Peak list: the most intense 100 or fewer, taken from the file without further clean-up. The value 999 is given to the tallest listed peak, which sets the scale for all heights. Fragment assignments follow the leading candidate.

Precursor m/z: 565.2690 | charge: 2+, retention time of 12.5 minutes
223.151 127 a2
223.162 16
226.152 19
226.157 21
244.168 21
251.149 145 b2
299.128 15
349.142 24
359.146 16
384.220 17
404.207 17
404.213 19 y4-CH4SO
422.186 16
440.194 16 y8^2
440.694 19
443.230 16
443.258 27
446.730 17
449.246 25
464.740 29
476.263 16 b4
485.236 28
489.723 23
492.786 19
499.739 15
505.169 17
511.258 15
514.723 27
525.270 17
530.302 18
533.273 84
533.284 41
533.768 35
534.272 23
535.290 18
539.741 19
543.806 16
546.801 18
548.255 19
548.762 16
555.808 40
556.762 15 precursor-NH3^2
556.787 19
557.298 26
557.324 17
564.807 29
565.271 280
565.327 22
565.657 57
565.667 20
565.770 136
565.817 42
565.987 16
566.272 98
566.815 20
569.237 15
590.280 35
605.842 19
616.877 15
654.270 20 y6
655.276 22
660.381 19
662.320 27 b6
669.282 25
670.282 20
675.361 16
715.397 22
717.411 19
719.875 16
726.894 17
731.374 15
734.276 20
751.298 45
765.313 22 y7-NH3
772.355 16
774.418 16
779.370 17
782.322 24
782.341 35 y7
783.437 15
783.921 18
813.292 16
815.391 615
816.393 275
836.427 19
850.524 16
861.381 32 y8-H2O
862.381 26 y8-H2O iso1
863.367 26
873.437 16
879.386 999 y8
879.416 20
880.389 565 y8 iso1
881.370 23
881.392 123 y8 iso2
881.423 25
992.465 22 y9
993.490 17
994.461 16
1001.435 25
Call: HIPQADSSM(ox)K, confident
Calculated mass: 1128.5234 Da; Precursor error: +0.1 ppm; Cleavages seen: 5 of 9; Source protein: Glyoxylate reductase (NEF87_002044, A0ABY6HQJ2); Protein's organism: Candidatus Lokiarchaeum; Precursor neutral mass: 1128.523 Da; Order not fixed by the main ion series: A5-D6, S7-K10

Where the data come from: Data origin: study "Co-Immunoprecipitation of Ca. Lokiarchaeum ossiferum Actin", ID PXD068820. Sample: Candidatus Lokiarchaeum ossiferum. Recorded for this sample: material: formaldehyde-crosslinked cell lysate; treatment: anti-Lokiactin antibody pull-down; extract: immunoprecipitation, on-bead digest. Digestion was done with trypsin. Analysis was carried out on timsTOF HT.